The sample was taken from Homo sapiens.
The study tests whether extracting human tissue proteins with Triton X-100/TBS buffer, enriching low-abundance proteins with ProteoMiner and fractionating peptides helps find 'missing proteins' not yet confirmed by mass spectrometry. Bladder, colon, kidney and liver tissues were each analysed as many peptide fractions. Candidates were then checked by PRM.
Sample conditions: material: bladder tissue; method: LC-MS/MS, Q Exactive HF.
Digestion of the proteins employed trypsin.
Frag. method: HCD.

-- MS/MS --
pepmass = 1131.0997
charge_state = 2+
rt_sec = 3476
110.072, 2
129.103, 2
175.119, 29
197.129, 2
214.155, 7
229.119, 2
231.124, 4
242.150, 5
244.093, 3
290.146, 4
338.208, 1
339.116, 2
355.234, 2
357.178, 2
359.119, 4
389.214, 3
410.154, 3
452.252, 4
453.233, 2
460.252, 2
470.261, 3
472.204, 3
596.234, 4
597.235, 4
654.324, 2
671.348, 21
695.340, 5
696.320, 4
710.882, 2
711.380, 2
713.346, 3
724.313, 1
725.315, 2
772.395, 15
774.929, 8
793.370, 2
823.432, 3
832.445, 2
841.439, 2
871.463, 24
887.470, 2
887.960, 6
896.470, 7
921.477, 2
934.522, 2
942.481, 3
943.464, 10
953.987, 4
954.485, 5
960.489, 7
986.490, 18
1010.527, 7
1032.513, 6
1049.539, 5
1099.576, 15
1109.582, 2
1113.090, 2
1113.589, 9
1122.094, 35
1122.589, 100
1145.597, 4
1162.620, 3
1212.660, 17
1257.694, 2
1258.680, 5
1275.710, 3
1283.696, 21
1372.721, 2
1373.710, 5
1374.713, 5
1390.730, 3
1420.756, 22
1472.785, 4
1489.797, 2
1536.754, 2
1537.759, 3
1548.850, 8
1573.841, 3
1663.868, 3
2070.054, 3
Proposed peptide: QIIDQDKHALLDVTPNAVDR - 0.99
Elemental formula: C97H161N29O33
Calculated mass: 2260.1812 Da
Bonds covered: 17 of 19
Source protein: Tight junction protein 1 (TJP1, Q07157)
Residues: 696-715
Neutral mass: 2260.185 Da
Stretches of unproven order: Q1-I2, P15-N16
Peak labels:
  110.07 immonium H
  175.12 y1
  214.16 a2
  229.12 int(ID)
  242.15 b2
  244.09 int(DQ)
  290.15 y2
  338.21 b3-NH3
  355.23 b3
  357.18 int(IDQ)
  359.12 int(DQD)
  389.21 y3
  452.25 b4-H2O
  453.23 b4-NH3
  460.25 y4
  470.26 b4
  472.20 int(IDQD)
  654.32 y6-NH3
  671.35 y6
  695.34 b6-H2O
  696.32 b6-NH3
  710.88 y13^2
  711.38 y13^2 13C
  713.35 b6
  772.40 y7
  774.93 y14^2
  823.43 b7-H2O
  832.45 y15^2
  841.44 b7
  871.46 y8
  887.47 y16-H2O^2
  887.96 y16-NH3^2
  896.47 y16^2
  953.99 y17^2
  954.49 y17^2 13C
  960.49 b8-H2O
  986.49 y9
  1010.53 y18^2
  1032.51 b9-NH3
  1049.54 b9
  1099.58 y10
  1122.09 prec-H2O^2
  1122.59 prec-NH3^2
  1145.60 b10-NH3
  1162.62 b10
  1212.66 y11
  1257.69 b11-H2O
  1258.68 b11-NH3
  1275.71 b11
  1283.70 y12
  1372.72 b12-H2O
  1373.71 b12-NH3
  1374.71 b12-NH3 13C
  1390.73 b12
  1420.76 y13
  1472.79 b13-NH3
  1489.80 b13
  1548.85 y14
  1663.87 y15
  2070.05 b19-NH3